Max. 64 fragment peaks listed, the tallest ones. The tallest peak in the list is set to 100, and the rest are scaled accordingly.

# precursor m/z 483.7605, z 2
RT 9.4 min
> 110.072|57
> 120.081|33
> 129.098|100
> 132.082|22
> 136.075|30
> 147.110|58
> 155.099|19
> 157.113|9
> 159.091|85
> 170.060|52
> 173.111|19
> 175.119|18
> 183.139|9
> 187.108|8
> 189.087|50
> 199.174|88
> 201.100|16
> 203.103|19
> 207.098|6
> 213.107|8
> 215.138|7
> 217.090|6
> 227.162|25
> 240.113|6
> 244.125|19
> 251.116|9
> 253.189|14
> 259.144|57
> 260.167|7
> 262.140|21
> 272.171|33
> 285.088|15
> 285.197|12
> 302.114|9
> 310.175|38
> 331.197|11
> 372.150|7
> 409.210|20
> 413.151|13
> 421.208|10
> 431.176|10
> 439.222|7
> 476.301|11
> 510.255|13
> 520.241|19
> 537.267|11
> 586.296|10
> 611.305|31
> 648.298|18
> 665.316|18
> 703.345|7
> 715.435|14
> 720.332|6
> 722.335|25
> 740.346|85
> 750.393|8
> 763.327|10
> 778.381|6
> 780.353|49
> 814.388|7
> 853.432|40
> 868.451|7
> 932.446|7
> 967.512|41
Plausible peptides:
#1 LLETAEYK (prob. 0.99)
PTMs: none; Chemical formula: C44H71N9O15; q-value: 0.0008; Observed mass: 965.506 Da; Residues the ladder does not order: none
Ions assigned: immonium Y at 136.075 | y1 at 147.110 | y2 at 310.175 | y3-H2O at 421.208 | internal ETAE at 431.176 | y3 at 439.222 | y4 at 510.255 | y5 at 611.305 | y6-H2O at 722.335 | y6 at 740.346 | y7 at 853.432

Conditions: The peptides come from proteins digested with trypsin.